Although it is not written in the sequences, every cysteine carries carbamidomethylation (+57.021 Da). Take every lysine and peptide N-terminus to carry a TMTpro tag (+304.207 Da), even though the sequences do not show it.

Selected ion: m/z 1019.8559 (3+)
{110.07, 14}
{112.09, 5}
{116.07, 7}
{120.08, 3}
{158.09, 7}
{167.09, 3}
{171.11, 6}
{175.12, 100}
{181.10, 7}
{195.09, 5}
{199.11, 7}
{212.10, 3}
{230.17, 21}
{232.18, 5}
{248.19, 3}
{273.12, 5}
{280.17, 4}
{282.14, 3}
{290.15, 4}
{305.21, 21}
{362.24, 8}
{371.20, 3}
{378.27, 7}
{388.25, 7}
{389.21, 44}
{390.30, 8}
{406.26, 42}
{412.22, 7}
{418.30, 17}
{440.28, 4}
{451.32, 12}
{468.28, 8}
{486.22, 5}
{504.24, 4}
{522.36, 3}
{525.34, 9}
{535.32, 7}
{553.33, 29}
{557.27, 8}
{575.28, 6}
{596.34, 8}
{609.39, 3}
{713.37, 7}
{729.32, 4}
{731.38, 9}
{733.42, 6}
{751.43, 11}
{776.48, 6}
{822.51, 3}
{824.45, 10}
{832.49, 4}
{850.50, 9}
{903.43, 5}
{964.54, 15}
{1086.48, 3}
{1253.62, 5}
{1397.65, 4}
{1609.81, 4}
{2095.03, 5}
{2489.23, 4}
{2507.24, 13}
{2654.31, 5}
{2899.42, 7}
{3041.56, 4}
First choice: TFPTVNPTTGEVIGHVAEGDRADVDR (prob. 90%)
Mods: only the fixed ones
Molecular formula: C125[13C]7H210N36[15N]2O45
Theoretical neutral mass: 3056.5488 Da
Intensity explained: 69%
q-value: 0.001
From protein: Aldehyde dehydrogenase X, mitochondrial (ALDH1B1, P30837)
Position in protein: 53-78
Stretches of unproven order: P3-T4, P7-E18, G19-D20
Peak labels: 110.07 [H immonium] | 112.09 [R-NH3 immonium] | 120.08 [F immonium] | 158.09 [y1-NH3] | 167.09 [int. GH-CO] | 171.11 [int. IG] | 175.12 [y1] | 181.10 [int. PT-H2O] | 195.09 [int. GH] | 199.11 [int. PT] | 212.10 [int. NP] | 273.12 [y2-NH3] | 290.15 [y2] | 305.21 [intact tag] | 371.20 [y3-H2O] | 378.27 [a1] | 389.21 [y3] | 406.26 [b1] | 412.22 [int. PTVN] | 486.22 [int. PTTGE] | 504.24 [y4] | 525.34 [a2] | 535.32 [b2-H2O] | 553.33 [b2] | 557.27 [y5-H2O] | 575.28 [y5] | 713.37 [y6-H2O] | 731.38 [y6] | 733.42 [b4-H2O] | 751.43 [b4] | 822.51 [a5] | 832.49 [b5-H2O] | 850.50 [b5] | 903.43 [y8] | 964.54 [b6] | 1086.48 [y10-NH3]

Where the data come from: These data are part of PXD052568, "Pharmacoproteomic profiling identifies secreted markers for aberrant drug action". In terms of species, the sample is from Homo sapiens. Conditions of this sample: strain: HepaRG. Proteins were digested with trypsin.